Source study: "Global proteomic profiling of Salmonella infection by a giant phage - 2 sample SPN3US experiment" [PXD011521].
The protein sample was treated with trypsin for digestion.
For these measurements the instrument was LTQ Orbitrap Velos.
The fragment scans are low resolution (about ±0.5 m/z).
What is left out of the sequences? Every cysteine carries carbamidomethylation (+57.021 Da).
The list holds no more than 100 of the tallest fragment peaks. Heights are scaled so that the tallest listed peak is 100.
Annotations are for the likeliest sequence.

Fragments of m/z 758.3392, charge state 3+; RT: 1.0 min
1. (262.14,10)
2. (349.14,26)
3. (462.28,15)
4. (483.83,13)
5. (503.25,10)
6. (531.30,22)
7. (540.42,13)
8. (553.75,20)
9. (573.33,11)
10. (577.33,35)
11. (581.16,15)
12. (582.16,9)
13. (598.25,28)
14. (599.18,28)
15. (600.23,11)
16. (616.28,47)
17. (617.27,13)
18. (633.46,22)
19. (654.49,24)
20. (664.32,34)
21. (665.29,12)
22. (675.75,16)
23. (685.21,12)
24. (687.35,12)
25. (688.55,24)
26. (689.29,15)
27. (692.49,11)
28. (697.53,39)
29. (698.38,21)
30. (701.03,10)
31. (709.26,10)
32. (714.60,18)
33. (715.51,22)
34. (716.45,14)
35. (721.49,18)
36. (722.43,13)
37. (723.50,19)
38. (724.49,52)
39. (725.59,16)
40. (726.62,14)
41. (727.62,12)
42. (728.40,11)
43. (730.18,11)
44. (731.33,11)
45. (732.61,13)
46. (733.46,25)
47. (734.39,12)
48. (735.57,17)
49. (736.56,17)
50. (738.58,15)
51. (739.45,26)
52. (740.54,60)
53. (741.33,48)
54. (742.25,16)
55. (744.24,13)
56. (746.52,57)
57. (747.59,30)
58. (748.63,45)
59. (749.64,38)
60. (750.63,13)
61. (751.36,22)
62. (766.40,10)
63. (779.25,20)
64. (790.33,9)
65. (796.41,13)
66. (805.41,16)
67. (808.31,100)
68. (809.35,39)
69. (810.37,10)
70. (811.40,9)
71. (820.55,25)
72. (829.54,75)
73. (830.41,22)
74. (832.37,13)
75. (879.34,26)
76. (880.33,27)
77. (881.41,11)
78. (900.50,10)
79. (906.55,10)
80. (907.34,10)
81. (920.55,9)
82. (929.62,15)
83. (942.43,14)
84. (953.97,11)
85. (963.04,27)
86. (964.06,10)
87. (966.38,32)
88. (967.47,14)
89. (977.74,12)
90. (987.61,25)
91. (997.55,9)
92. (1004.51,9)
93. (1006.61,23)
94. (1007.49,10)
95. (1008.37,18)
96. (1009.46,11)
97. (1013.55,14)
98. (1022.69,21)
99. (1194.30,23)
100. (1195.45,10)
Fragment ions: y2 (262.14) | y3 (349.14) | y4 (462.28) | y11++ (540.42) | y5 (577.33) | b6-H2O or b12++ (598.25) | b6-NH3 (599.18) | b6-NH3 M+1 (600.23) | b6 (616.28) | b6 M+1 (617.27) | y13++ (633.46) | b13++ (654.49) | y6 (664.32) | y6 M+1 (665.29) | y15++ (697.53) | b15-H2O++ (724.49) | b15++ (733.46) | y7 (751.36) | b7 (779.25) | y8-H2O (790.33) | b17++ (805.41) | y8 (808.31) | y8 M+1 (809.35) | y17++ (829.54) | y9 (879.34) | b8 (880.33) | b8 M+1 (881.41) | b19++ (906.55) | y19++ (929.62) | b20++ (963.04) | y10 (966.38) | y10 M+1 (967.47) | b21++ (1006.61) | b10 (1008.37) | b10 M+1 (1009.46) | y21++ (1022.69)
Best hit: DNADSIYTGAGEISAGSSDLSSR (near certain)
Modified residues: none
Elemental formula: C91H145N27O41
Intensity explained: 46%
Bond coverage: 16 of 22
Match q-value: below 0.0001
Observed mass: 2271.996 Da
Stretches of unproven order: D1-N2, A3-D4, S5-I6, G9-A10, G11-E12, S22-R23